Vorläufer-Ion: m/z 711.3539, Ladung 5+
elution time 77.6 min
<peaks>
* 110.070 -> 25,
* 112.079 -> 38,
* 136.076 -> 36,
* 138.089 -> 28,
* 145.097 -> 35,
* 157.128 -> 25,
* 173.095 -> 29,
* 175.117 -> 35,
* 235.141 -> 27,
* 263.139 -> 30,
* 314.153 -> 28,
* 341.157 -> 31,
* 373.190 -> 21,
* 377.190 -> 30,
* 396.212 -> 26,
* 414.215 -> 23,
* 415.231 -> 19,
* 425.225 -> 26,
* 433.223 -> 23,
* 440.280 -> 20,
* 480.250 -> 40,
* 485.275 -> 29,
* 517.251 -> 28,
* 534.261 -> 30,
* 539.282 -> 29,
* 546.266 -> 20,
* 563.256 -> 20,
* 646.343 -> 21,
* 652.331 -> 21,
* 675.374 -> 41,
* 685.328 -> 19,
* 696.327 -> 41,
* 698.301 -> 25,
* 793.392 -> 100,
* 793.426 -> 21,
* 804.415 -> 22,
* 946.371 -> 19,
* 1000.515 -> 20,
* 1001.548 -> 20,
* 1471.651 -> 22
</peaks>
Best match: TAIEAMAATQGHTQSLHTNALDEALALPTDFSAR
Chance of being right: 60%
Competing matches: none close
Neutral mass: 3551.733 Da
Peak labels: y1 175.12; y4 480.25; y6 696.33; y7 793.39; b2 173.10; a2 145.10; H immonium 110.07

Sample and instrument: The analysed material came from Corynebacterium glutamicum ATCC 13032. Conditions of this sample: strain: ATCC 13032; genotype: wild type; material: cells; medium: glucose minimal medium; time: late exponential phase; treatment: regular iron; dose: 36 µM iron. Cleavage enzyme: trypsin. MS/MS acquired on TripleTOF 6600.